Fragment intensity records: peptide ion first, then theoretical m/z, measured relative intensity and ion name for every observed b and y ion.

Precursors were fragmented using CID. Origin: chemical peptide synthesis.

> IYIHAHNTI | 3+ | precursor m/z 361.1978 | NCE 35
484.75 <1000> y8(2+), 475.75 <930> b8(2+)
403.22 <470> y7(2+), 277.15 <110> b2
132.10 <100> y1, 425.22 <80> b7(2+)
347.19 <70> y3, 264.15 <40> b4(2+)
233.15 <30> y2, 278.15 <20> y5(2+)
368.20 <10> b6(2+), 555.29 <10> y5

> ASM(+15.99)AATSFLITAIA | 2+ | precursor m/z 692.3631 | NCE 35
1009.50 <1000> b10, 1181.59 <1000> b12
601.39 <700> y6, 636.27 <600> b7
375.22 <500> y4, 448.19 <500> b5
488.31 <500> y5, 549.23 <500> b6
835.49 <500> y8, 936.54 <500> y9
783.33 <400> b8, 896.42 <400> b9
1110.55 <400> b11, 274.18 <300> y3
748.46 <300> y7

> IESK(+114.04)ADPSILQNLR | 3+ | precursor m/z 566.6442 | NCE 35
470.78 <1000> y8(2+), 728.40 <920> y12(2+)
643.39 <790> y5, 530.30 <730> y4
528.30 <590> y9(2+), 758.37 <410> b6
584.81 <300> b10(2+), 402.25 <270> y3
243.13 <230> b2, 322.20 <190> y5(2+)
471.73 <140> b8(2+), 648.84 <140> b11(2+)
705.86 <110> b12(2+), 756.47 <110> y6
1055.58 <110> y9, 378.74 <100> y6(2+)
792.92 <80> y13(2+), 942.45 <80> b8
288.20 <60> y2, 265.66 <50> y4(2+)
684.88 <50> y11(2+), 762.41 <50> b13(2+)
843.50 <50> y7, 330.17 <40> b3
379.69 <40> b6(2+), 428.21 <30> b7(2+)
572.30 <30> b4, 940.56 <30> y8
175.12 <20> y1, 855.42 <10> b7

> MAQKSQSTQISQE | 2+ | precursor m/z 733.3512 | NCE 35
1103.55 <1000> b10, 659.82 <720> b12(2+)
674.33 <524> b6, 632.31 <390> y11(2+)
990.47 <366> b9, 1190.58 <366> b11
792.37 <342> y7, 604.29 <329> y5
705.34 <317> y6, 862.41 <256> b8
1007.46 <256> y9, 476.24 <244> y4
761.36 <232> b7, 363.15 <195> y3
546.27 <122> b5, 552.28 <110> b10(2+)
595.80 <85> b11(2+), 667.83 <85> y12(2+)
459.24 <73> b4, 1135.56 <73> y10
495.74 <61> b9(2+), 568.28 <61> y10(2+)
276.12 <49> y2, 920.43 <49> y8
331.14 <37> b3, 337.67 <37> b6(2+)
431.71 <12> b8(2+)

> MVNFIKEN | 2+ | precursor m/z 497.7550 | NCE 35
764.39 <1000> y6, 432.23 <896> y7(2+)
231.12 <299> b2, 345.16 <208> b3
650.35 <208> y5, 390.20 <182> y3
863.46 <182> y7, 862.45 <156> b7
382.70 <130> y6(2+), 503.28 <117> y4
605.31 <117> b5, 367.21 <104> b6(2+)
492.23 <65> b4, 733.41 <39> b6
262.10 <26> y2, 325.68 <26> y5(2+)

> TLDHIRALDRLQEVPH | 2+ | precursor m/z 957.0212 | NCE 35
792.44 <1000> y13(2+), 878.48 <476> y7
1035.56 <428> b9, 781.43 <322> b13(2+)
723.91 <298> y12(2+), 879.49 <238> b15(2+)
830.96 <226> b14(2+), 849.96 <48> y14(2+)
1177.63 <36> y10, 716.90 <24> b12(2+)
736.41 <24> b6, 920.53 <24> b8
580.31 <12> b5, 652.88 <12> b11(2+)
722.38 <12> y6, 993.51 <12> y8

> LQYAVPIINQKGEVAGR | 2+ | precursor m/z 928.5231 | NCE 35
1281.73 <1000> y12, 641.37 <130> y12(2+)
807.95 <120> y15(2+), 575.32 <80> b5
958.51 <80> y9, 690.90 <50> y13(2+)
1071.59 <50> y10, 1380.80 <50> y13
476.25 <40> b4, 588.31 <40> y6
405.21 <30> b3, 726.42 <30> y14(2+)
898.54 <30> b8, 402.25 <20> y4
716.40 <20> y7, 1184.67 <20> y11
1451.83 <20> y14, 1614.90 <20> y15
844.46 <10> y8, 871.98 <10> y16(2+)
1454.80 <10> b13

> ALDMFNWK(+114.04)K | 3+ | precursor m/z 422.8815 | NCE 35
541.76 <1000> y7(2+), 185.13 <150> b2
484.24 <80> y6(2+), 598.30 <50> y8(2+)
300.16 <40> b3, 575.33 <40> y3
345.19 <30> y4(2+), 389.25 <30> y2
147.11 <20> y1, 288.17 <20> y3(2+)
431.20 <20> b4, 689.37 <20> y4
836.44 <20> y5, 560.77 <10> b8(2+)

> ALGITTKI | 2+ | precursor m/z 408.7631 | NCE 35
632.40 <1000> y6, 462.29 <460> y4
685.42 <340> b7, 185.13 <300> b2
355.23 <280> b4, 343.22 <80> b7(2+)
132.10 <70> y1, 242.15 <60> b3
361.24 <50> y3, 456.28 <40> b5
575.38 <40> y5, 373.24 <30> y7(2+)
557.33 <30> b6, 260.20 <20> y2
316.70 <20> y6(2+)

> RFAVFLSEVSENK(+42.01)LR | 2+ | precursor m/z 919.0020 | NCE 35
887.49 <1000> y7, 1265.65 <700> b11
572.35 <660> y4, 950.51 <570> b8
1662.89 <540> b14, 1049.58 <400> b9
1363.72 <390> y11, 1533.83 <380> y13
1103.57 <360> y9, 734.43 <350> b6
1680.90 <350> y14, 1216.65 <270> y10
775.40 <260> b13(2+), 1549.80 <220> b13
1379.70 <200> b12, 1462.79 <200> y12
474.28 <190> b4, 788.43 <170> y6
1136.61 <170> b10, 731.90 <150> y12(2+)
1016.54 <140> y8, 701.39 <120> y5
621.35 <110> b5, 821.47 <110> b7
458.31 <100> y3, 304.18 <80> b2
633.33 <70> b11(2+), 375.21 <60> b3
767.42 <60> y13(2+), 831.95 <60> b14(2+)
840.95 <50> y14(2+), 568.81 <40> b10(2+)
288.20 <30> y2, 411.24 <30> b7(2+)
682.36 <30> y11(2+), 690.35 <30> b12(2+)
444.25 <20> y7(2+), 525.29 <20> b9(2+)
608.83 <20> y10(2+)

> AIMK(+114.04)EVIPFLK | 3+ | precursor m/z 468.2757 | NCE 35
504.32 <1000> y4, 609.85 <930> y9(2+)
450.25 <640> b7(2+), 617.40 <260> y5
393.71 <200> b6(2+), 786.42 <200> b6
252.66 <180> y4(2+), 185.13 <130> b2
716.47 <90> y6, 309.20 <80> y5(2+)
544.33 <70> y8(2+), 344.18 <60> b5(2+)
899.50 <60> b7, 358.74 <50> y6(2+)
687.35 <50> b5, 316.17 <30> b3
279.66 <20> b4(2+), 407.27 <20> y3
558.31 <20> b4, 628.86 <20> b10(2+)
423.26 <10> y7(2+), 572.32 <10> b9(2+)
845.51 <10> y7